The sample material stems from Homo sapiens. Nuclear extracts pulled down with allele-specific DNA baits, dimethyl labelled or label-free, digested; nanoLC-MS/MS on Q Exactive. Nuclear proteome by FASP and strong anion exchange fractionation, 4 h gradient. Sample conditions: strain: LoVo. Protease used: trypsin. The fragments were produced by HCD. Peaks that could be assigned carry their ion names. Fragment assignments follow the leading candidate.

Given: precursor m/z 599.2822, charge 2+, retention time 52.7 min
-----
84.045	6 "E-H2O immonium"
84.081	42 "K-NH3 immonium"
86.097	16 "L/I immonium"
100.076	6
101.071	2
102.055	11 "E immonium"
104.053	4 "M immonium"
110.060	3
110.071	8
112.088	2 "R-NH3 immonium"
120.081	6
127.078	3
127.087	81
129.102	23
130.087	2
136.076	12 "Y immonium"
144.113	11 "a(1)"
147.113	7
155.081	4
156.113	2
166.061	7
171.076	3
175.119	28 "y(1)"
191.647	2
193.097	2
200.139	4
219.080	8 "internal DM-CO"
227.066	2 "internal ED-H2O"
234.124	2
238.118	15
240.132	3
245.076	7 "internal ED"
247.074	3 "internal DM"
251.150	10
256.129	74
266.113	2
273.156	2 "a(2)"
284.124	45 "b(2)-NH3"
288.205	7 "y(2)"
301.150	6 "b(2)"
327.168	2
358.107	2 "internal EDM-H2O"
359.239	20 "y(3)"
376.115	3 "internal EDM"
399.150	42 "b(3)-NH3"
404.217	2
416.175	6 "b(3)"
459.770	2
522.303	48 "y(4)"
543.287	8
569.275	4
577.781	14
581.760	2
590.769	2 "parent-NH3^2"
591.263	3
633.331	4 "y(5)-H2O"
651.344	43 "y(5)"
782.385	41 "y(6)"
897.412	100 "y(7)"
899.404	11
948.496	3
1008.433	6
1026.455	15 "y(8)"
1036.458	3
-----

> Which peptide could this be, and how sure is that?
[+43.0058]-KEDMEYALR (confidence 0.98)

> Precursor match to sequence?
Theory gives m/z 599.2821; the error is then +0.2 ppm.

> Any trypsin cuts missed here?
The enzyme failed to cut after K1, giving a count of 1.